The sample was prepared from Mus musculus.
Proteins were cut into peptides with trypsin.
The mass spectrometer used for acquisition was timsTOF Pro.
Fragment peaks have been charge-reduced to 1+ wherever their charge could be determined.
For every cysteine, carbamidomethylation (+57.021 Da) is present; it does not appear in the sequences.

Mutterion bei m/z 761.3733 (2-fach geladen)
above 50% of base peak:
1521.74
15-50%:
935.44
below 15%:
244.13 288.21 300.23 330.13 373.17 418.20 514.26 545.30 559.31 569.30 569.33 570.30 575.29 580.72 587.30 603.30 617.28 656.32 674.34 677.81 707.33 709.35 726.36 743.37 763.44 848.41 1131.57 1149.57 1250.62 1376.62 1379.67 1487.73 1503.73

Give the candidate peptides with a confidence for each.
AAETK[+86.0368]SSSEQELR
Conf.: 90%

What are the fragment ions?
- y2+, 288.21
- y4+, 545.30
- y8+, 935.44
- y9+, 1149.57
- y9++, 575.29
- y10+, 1250.62
- y11+, 1379.67
- b4+, 373.17
- b5+, 587.30
- b6+, 674.34
- b8+, 848.41
- y9-H2O+, 1131.57
- b5-H2O+, 569.30
- b6-H2O+, 656.32
- b7-H2O+, 743.37
- a3+, 244.13
- a5+, 559.31
- prec+, 1521.74